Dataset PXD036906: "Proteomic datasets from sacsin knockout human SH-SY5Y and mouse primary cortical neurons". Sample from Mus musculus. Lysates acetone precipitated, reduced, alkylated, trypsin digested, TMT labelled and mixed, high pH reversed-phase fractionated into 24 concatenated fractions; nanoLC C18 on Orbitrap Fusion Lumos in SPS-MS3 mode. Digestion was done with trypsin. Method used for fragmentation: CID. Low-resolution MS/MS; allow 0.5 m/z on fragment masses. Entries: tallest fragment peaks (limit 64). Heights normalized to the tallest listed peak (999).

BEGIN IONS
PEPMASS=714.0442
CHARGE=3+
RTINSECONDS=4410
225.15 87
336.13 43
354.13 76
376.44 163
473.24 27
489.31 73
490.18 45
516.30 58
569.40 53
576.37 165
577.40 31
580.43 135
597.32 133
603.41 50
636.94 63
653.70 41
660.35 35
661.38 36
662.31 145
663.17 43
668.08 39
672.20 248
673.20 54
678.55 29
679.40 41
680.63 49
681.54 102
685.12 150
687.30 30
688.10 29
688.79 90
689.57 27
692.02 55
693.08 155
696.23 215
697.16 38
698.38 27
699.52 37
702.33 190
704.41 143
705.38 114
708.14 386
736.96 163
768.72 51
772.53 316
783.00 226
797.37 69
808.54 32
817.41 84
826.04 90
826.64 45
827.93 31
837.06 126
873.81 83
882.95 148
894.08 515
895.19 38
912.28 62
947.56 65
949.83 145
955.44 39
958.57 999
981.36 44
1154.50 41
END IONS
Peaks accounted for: 376.44: y1, 489.31: y2, 576.37: y3, 704.41: y4, 580.43: y8 2+, 636.94: y9 2+, 736.96: y11 2+, 772.53: y12 2+, 837.06: y13 2+, 894.08: y14 2+, 958.57: y15 2+, 685.12: y16 3+, 225.15: b2, 354.13: b3, 597.32: b5, 797.37: b7, 981.36: b9, 662.31: b12 2+, 783.00: b14 2+, 826.64: b15 2+, 882.95: b16 2+, 336.13: b3-H2O, 817.41: y5 or b15-H2O 2+, 708.14: precursor-H2O 3+, 577.40: y3 13C
Peptide: SHENEAEALRGEIQSLK[TMT6plex], very high, 99%
Modified residues: a TMT 6/10/11-plex tag on K17
Formula: C87[13C]4H151N26[15N]O32
Precursor error: -0.7 ppm
Bond coverage: 14 of 16
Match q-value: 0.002
Protein: Unconventional myosin-Va (Myo5a, Q99104)
Species: Mus musculus
Observed mass: 2139.111 Da